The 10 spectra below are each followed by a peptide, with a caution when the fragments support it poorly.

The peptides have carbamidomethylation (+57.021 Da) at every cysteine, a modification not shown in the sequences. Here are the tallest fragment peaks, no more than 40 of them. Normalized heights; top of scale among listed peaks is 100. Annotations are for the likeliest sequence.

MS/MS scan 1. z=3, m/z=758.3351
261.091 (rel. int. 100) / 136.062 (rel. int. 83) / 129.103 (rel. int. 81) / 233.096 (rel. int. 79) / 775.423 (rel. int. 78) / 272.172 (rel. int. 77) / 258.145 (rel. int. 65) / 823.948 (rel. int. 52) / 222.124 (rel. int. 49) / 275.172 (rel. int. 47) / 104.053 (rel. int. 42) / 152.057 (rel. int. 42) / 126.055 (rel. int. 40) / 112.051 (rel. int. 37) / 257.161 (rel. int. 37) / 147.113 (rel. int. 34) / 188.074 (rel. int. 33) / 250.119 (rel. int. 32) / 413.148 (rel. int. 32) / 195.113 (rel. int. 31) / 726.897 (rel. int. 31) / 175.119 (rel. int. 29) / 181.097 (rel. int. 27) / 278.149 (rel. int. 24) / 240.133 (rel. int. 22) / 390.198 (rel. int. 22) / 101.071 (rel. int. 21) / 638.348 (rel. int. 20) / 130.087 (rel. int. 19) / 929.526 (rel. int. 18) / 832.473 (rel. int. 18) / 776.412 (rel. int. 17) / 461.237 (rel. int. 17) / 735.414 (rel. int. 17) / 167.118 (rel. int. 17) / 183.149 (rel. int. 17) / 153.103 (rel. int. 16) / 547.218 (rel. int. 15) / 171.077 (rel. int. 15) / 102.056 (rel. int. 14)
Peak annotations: nothing assigned
Putative peptide: no peptide assigned

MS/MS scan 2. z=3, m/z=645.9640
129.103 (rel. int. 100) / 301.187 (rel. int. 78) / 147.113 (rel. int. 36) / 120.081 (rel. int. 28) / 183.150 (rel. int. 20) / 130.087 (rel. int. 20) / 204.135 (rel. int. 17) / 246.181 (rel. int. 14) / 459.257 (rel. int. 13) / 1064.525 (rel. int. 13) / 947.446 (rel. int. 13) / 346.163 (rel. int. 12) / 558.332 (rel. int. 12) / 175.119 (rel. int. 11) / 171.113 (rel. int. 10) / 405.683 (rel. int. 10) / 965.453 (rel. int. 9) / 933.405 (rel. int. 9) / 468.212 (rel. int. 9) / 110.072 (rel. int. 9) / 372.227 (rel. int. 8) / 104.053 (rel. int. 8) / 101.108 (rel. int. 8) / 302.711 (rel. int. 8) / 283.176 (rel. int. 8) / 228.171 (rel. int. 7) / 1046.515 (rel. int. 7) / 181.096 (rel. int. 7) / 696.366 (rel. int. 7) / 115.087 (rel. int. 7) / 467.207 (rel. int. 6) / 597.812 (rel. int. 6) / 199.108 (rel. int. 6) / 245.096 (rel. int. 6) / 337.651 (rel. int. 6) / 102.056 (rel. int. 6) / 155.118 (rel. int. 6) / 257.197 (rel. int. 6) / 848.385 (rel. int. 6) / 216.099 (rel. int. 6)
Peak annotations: nothing assigned
Putative peptide: unidentified

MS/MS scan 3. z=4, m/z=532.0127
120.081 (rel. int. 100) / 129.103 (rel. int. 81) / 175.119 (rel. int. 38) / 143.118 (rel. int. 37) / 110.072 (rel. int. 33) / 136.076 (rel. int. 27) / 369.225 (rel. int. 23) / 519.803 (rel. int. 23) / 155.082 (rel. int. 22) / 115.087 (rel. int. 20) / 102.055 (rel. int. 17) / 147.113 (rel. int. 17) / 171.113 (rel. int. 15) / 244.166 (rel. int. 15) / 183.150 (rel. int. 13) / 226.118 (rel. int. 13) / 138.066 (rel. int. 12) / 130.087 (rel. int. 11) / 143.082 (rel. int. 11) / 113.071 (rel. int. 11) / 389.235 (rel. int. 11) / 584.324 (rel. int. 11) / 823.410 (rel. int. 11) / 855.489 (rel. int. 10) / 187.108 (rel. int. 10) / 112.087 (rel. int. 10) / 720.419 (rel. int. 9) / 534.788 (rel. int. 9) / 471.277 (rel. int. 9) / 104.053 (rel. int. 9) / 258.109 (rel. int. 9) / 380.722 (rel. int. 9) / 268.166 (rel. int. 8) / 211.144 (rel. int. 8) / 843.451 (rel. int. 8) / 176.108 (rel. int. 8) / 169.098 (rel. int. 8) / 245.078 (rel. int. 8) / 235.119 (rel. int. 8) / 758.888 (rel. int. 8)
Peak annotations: nothing assigned
Putative peptide: unidentified

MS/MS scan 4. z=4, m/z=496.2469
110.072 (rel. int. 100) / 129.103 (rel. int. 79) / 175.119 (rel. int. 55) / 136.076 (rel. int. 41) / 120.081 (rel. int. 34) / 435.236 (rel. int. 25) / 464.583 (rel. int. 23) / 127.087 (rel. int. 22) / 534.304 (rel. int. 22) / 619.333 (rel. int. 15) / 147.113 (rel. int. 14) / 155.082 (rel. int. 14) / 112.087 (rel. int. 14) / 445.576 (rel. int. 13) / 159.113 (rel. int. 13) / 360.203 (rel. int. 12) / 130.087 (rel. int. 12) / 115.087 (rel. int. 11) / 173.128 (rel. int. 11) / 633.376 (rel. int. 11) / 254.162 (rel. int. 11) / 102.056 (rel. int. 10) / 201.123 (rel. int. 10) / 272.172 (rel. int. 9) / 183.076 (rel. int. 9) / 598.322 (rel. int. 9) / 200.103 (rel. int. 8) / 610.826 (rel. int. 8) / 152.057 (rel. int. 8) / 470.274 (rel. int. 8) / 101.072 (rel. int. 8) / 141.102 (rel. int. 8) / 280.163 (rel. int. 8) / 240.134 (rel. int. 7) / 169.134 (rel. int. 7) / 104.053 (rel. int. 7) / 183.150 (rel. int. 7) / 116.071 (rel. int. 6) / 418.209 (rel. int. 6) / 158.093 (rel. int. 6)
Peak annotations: nothing assigned
Putative peptide: no confident match

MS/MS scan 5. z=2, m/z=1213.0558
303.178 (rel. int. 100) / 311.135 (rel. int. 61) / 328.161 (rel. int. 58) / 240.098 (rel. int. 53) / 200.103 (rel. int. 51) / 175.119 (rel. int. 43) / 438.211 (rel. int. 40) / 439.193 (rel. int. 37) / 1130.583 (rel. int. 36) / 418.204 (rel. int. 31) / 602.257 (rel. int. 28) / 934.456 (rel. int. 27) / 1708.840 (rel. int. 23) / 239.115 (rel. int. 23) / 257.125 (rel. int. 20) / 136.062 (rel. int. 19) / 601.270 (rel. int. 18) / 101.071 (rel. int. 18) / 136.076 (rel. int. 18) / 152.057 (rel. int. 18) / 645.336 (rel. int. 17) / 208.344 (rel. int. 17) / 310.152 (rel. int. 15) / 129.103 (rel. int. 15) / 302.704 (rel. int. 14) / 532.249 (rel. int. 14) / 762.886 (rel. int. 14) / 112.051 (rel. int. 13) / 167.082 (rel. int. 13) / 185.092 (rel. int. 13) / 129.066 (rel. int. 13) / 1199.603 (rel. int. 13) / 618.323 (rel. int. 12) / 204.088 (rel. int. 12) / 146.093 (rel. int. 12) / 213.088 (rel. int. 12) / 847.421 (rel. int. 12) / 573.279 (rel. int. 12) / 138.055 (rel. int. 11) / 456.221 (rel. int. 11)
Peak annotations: 175.119 y1 +R, 303.178 y2 +Q, 418.204 y3 +D, 618.323 y5 +SI, 847.421 y7 +TQ, 934.456 y8 +S, 1130.583 y10 +PV, 257.125 b2 +QQ, 328.161 b3 +A, 456.221 b4 +Q, 1199.603 y11-H3PO4, 762.886 y14-H3PO4++, 1708.840 y16-H3PO4, 239.115 b2-H2O, 240.098 b2-NH3, 310.152 b3-H2O, 311.135 b3-NH3, 438.211 b4-H2O, 439.193 b4-NH3, 601.270 b5-H2O, 602.257 b5-NH3, 101.071 a1, 167.082 internal PS-H2O, 185.092 internal PS, 200.103 internal QA, 213.088 internal PD, 136.076 immonium Y
Putative peptide: QQAQYPSPDIS(ph)PVSTQSIDQR [confident, 99%]

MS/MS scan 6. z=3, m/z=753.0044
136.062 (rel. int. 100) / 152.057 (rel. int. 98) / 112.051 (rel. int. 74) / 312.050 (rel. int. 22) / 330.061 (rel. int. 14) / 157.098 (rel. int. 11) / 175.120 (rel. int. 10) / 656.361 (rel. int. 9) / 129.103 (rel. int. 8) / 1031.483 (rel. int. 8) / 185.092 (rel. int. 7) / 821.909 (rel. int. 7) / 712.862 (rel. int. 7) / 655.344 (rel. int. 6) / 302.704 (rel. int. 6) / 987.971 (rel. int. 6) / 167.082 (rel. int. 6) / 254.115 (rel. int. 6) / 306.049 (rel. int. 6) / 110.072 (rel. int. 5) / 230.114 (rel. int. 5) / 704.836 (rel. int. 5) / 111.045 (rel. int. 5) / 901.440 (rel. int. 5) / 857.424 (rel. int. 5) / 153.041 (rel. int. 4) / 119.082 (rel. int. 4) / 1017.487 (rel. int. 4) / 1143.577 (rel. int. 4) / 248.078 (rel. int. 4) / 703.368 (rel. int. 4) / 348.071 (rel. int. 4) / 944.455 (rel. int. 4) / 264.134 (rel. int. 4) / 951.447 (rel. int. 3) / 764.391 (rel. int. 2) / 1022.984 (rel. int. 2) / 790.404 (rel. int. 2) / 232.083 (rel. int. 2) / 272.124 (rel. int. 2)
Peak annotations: nothing assigned
Putative peptide: not identified

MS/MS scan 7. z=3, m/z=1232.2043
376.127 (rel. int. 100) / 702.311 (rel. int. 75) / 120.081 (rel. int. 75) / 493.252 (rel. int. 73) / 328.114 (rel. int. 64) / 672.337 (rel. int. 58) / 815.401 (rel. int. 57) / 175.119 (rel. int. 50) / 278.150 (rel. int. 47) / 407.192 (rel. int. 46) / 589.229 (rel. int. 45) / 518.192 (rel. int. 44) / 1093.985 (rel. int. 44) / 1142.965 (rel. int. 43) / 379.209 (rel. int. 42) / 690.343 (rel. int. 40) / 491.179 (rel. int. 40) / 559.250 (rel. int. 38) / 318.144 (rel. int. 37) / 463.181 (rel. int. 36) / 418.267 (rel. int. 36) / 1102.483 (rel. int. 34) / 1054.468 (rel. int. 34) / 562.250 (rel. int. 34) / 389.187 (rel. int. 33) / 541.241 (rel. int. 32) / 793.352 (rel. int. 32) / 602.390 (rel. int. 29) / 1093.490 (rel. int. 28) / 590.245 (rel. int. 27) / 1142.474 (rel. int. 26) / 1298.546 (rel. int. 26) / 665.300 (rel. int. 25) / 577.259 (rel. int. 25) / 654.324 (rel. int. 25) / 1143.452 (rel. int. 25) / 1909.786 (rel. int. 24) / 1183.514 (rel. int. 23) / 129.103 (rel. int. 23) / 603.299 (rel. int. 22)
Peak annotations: nothing assigned
Putative peptide: not identified

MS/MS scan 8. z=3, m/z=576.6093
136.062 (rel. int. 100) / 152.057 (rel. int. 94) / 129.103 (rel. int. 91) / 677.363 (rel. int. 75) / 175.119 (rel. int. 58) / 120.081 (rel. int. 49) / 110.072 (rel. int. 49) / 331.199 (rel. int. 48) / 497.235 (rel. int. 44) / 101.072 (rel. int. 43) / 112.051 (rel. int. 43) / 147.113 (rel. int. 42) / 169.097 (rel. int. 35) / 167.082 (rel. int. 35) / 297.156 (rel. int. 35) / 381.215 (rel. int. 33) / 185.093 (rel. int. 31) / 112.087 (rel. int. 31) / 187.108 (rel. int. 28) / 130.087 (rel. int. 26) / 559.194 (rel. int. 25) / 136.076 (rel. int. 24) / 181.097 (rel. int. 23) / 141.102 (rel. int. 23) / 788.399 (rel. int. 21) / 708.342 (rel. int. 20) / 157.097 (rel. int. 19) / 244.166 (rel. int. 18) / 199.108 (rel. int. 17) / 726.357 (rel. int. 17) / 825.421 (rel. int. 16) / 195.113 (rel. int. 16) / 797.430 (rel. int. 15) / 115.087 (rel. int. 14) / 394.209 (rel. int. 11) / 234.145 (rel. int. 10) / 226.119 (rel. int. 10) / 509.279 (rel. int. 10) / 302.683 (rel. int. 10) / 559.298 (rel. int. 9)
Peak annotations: 147.113 y1 +K, 381.215 y3 +SF, 509.279 y4 +Q, 677.363 y6 +PA, 185.093 b2 +SP, 129.103 y1-H2O, 130.087 y1-NH3, 788.399 y7-NH3, 394.209 y7-H2O++, 167.082 b2-H2O, 726.357 b7-H3PO4, 825.421 b8-H3PO4, 157.097 a2, 297.156 internal QPA, 101.072 immonium Q, 112.087 immonium R-NH3, 120.081 immonium F
Putative peptide: SPSRQS(ph)TVQPAQSFK [possible, 40%]; S(ph)PSRQSTVQPAQSFK [unlikely, 25%]; SPSRQST(ph)VQPAQSFK [unlikely, 20%]; SPS(ph)RQSTVQPAQSFK [unlikely, 15%]
Localization is not certain.

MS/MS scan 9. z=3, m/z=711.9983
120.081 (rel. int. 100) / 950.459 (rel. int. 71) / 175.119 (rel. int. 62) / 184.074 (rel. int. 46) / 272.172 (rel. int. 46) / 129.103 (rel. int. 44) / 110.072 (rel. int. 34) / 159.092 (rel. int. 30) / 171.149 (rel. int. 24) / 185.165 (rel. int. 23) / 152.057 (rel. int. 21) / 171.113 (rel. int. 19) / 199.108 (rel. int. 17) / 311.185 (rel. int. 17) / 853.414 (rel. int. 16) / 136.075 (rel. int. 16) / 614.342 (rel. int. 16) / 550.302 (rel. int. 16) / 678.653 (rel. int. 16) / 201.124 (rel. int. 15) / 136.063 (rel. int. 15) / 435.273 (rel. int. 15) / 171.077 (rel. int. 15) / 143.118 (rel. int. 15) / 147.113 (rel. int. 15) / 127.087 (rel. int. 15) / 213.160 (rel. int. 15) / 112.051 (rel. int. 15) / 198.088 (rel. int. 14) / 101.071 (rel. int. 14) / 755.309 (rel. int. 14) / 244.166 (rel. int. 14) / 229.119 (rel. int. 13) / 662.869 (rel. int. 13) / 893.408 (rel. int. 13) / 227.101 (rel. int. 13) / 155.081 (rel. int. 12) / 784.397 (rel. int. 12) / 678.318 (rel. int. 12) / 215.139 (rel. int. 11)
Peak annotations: nothing assigned
Putative peptide: no reliable match

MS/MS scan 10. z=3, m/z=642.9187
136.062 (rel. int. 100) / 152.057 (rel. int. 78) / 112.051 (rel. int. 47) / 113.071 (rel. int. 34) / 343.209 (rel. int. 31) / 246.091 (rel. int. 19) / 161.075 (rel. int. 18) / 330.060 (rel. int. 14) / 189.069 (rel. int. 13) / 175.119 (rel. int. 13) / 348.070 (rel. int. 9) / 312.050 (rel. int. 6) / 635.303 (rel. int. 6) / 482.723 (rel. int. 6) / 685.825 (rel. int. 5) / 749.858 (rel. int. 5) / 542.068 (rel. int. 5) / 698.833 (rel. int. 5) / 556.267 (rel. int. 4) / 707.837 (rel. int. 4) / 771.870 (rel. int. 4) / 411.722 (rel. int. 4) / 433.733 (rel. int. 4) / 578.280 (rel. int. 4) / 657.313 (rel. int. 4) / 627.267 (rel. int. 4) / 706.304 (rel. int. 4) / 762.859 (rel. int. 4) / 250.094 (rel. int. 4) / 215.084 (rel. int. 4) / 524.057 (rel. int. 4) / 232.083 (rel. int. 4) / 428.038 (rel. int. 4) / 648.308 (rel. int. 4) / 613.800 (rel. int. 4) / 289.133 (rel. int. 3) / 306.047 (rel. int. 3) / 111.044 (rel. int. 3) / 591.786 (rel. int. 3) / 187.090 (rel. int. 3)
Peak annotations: nothing assigned
Putative peptide: none found

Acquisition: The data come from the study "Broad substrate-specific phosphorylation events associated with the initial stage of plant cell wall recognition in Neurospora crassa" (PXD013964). The sample comes from Neurospora crassa. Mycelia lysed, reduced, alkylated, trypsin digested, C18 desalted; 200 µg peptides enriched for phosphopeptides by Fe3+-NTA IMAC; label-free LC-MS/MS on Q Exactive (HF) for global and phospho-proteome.